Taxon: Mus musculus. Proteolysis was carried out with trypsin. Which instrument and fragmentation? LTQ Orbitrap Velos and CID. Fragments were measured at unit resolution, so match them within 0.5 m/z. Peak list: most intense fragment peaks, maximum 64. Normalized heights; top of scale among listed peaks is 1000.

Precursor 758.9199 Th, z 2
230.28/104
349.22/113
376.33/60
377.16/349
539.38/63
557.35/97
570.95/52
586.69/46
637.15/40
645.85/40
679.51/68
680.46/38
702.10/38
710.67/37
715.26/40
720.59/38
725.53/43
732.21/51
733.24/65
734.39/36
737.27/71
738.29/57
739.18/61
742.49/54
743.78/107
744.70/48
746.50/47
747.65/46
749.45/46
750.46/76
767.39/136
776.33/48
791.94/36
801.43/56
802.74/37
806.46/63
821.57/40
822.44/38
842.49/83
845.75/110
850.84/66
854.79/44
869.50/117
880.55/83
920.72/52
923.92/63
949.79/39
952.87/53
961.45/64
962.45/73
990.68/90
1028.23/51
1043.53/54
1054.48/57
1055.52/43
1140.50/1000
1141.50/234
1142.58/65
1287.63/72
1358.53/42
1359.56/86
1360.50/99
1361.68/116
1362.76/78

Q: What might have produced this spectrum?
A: (tmt)-FPYLC(nem)YK(tmt) 99%

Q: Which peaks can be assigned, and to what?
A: 349.22 -> a(1), 376.33 -> y(1), 377.16 -> b(1), 539.38 -> y(2), 570.95 -> y(6)^2+, 749.45 -> y(3)-H2O, 750.46 -> b(4), 767.39 -> y(3), 880.55 -> y(4), 1043.53 -> y(5), 1140.50 -> y(6)

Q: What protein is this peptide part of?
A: Sodium-dependent noradrenaline transporter (Slc6a2, O55192), residues 82 to 88; the same sequence is also encoded elsewhere (other genes: 6).

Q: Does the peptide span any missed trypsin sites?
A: The peptide contains none.

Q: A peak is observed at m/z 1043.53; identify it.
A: The peak at m/z 1043.53 is y(5): the last 5 residues (YLCYK), charge 1+.